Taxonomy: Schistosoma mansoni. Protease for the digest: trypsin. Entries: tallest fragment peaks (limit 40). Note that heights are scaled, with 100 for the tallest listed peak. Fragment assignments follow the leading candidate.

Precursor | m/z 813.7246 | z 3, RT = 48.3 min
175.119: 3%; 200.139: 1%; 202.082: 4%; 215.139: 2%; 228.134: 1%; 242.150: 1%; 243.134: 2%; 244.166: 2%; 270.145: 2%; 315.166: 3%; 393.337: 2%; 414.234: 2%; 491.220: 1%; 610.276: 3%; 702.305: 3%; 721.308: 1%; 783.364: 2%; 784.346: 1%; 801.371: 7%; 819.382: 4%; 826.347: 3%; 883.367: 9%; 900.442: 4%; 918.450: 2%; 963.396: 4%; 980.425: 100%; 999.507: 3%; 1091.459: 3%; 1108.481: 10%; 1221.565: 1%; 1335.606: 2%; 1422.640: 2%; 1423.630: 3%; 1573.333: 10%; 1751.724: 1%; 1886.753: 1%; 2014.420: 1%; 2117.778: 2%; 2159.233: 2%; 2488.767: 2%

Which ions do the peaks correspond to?
175.12 is y1, 200.14 is NL-28 internal, 202.08 is SN internal, 228.13 is NL internal, 242.15 is LQ internal, 315.17 is SNL internal, 414.23 is VSNL internal, 610.28 is y4, 702.31 is b8-18, 721.31 is y5-18, 801.37 is b9-18, 819.38 is b9, 826.35 is y6, 883.37 is y7, 900.44 is b10-18, 918.45 is b10, 963.40 is y8-17, 980.43 is y8, 999.51 is b11-18, 1091.46 is y9-17, 1108.48 is y9, 1221.57 is y10, 1335.61 is y11, 1422.64 is y12

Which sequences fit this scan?
QSASTGTSVVVSNLQPGSEC[+57.0215]QFR
Estimated confidence: high, 99%
Alternatives: -

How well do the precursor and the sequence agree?
Theory gives m/z 813.7238; the error is then +1.0 ppm.

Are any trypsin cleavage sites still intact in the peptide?
No missed cleavages.

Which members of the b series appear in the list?
b9 and b10.